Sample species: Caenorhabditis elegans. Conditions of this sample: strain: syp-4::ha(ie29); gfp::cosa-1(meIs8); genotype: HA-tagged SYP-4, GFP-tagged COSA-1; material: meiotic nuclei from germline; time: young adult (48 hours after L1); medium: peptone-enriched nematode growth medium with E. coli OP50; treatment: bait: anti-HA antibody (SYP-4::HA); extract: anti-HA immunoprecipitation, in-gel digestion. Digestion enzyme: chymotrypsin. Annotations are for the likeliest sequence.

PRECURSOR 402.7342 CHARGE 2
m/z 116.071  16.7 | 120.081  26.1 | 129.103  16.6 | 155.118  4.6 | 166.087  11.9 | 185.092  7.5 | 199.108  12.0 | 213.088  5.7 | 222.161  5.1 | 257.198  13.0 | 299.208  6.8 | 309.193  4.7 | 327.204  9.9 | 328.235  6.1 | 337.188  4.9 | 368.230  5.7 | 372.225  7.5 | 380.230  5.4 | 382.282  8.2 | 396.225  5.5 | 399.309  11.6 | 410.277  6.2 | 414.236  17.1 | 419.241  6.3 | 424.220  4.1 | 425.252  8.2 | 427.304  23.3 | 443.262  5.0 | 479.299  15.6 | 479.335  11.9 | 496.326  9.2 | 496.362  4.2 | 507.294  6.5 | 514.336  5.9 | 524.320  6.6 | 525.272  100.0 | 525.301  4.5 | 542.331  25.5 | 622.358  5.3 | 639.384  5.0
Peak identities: {"y1": 166.09, "b2": 257.20, "b3": 328.24, "b4": 427.30, "b5": 542.33, "b6": 639.38, "b4-NH3": 410.28, "b5-H2O": 524.32, "b5-NH3": 525.30, "b6-NH3": 622.36, "a4": 399.31, "a5": 514.34, "KAV internal": 299.21, "KAVD internal": 414.24, "Imm-F": 120.08}
Best candidate: KKAVDPF, 99%
PTMs: none
Error: -0.4 ppm
Cleavages seen: 5 of 6
Source protein: Small ribosomal subunit protein eS1 (rps-3A, P48154)
Position in protein: 17-23
Cleavage: one end was not made by the enzyme